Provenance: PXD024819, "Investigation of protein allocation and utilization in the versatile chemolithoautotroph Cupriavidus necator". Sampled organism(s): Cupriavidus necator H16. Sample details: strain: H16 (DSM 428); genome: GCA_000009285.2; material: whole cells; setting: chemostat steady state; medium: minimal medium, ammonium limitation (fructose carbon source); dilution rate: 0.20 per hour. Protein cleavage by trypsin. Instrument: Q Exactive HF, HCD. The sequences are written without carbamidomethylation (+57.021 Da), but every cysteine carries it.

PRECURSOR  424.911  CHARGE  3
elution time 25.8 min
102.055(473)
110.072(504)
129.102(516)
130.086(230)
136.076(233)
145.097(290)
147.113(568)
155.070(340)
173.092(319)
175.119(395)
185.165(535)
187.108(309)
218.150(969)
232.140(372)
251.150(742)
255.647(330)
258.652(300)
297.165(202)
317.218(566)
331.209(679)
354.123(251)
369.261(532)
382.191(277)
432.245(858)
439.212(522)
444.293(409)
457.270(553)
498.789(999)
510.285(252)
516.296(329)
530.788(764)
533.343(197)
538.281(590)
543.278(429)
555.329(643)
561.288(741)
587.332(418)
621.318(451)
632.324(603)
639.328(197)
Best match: RVLM(+15.99)ANQLVGR - very high, 99%
Mods: oxidation on M4
Source protein: Amino acid aldolase or racemase (H16_B1211, Q0K1X3)
Position in protein: 114-124
Neutral mass: 1271.711 Da
Fragment assignments:
ion	m/z
y1 +R	175.12
y2 +G	232.14
y3 +V	331.21
y4 +L	444.29
b3 +RVL	369.26
b4 +M(+15.99)	516.30
b4 2+	258.65
b5 +A	587.33
y5-NH3	555.33